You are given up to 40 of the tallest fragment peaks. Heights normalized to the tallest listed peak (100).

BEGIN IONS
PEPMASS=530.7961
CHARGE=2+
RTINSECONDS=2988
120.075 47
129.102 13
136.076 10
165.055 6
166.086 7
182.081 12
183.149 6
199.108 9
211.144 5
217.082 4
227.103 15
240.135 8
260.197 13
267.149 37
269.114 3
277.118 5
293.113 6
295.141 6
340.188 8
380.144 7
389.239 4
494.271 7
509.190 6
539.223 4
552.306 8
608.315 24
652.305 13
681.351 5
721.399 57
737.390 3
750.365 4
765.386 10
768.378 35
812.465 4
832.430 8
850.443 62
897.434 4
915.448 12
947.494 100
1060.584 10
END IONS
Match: LPELNTRAF (99%)
Molecular formula: C48H77N13O14
Precursor error: +6.0 ppm
Matched intensity: 52%
Source protein: snRNA-activating protein complex subunit 3 (SNAPC3, Q92966)
Residues: 34-42
Organism: Homo sapiens
Measured neutral mass: 1059.578 Da
Residues the ladder does not order: T6-A8
Peak identities:
166.086 y1
494.271 y4
608.315 y5
721.399 y6
850.443 y7
947.494 y8
211.144 b2
340.188 b3
832.430 y7-H2O
183.149 a2
1060.584 p
199.108 int. PE-CO
227.103 int. PE

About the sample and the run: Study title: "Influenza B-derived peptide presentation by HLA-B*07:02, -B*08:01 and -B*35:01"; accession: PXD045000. Material from Homo sapiens was analysed. Measurement was carried out with no protease digestion. Which instrument? Q Exactive.